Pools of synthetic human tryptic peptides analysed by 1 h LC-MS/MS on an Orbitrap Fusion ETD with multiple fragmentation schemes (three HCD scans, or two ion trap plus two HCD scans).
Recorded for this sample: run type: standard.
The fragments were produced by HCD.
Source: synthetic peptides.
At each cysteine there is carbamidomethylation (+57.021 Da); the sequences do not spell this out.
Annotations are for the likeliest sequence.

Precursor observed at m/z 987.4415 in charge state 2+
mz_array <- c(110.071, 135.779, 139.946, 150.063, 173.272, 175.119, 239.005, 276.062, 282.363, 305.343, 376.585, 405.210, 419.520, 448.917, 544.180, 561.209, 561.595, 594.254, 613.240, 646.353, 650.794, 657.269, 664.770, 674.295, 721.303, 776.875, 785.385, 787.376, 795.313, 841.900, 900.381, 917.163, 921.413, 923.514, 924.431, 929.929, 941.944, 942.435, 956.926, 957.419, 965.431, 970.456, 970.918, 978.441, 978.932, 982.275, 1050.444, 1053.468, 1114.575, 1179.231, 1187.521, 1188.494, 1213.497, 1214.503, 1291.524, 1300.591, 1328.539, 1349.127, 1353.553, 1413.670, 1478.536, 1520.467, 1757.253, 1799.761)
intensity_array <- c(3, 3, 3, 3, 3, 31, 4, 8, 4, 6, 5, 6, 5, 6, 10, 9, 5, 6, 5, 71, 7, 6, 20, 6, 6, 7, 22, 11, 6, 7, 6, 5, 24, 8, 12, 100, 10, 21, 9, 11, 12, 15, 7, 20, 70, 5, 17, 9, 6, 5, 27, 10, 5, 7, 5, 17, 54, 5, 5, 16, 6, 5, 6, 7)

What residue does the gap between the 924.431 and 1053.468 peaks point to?
Between the peaks lies a gap of 129.037, matching glutamate (E), for which the residue mass is 129.043.

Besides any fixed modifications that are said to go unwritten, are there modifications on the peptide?
None.

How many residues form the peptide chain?
Length: 15 residues.

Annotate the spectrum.
175.119 -> y1+; 405.210 -> y3+; 646.353 -> y5+; 921.413 -> y7+; 1050.444 -> y8+; 1187.521 -> y9+; 594.254 -> y9++; 1300.591 -> y10+; 650.794 -> y10++; 1413.670 -> y11+; 785.385 -> y12++; 929.929 -> y14++; 276.062 -> b2+; 561.209 -> b4+; 674.295 -> b5+; 787.376 -> b6+; 924.431 -> b7+; 1053.468 -> b8+; 1213.497 -> b9+; 1328.539 -> b10+; 664.770 -> b10++; 721.303 -> b11++; 1799.761 -> b14+; 900.381 -> b14++; 776.875 -> y12-NH3++; 544.180 -> b4-NH3+; 657.269 -> b5-NH3+; 978.441 -> precursor-H2O++; 978.932 -> precursor-NH3++; 110.071 -> imm. H; 1214.503 -> b9+ 13C

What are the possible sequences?
DCERILHECDLQTER (confident)

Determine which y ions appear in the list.
y1, y3, y5, y7, y8, y9, y10, y11, y12 and y14.

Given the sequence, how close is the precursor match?
Since the calculated m/z is 987.4438, the error works out to -2.4 ppm.

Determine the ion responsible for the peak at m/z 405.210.
The annotation at m/z 405.210 is y3+, which stands for the last 3 residues (TER), charge 1+.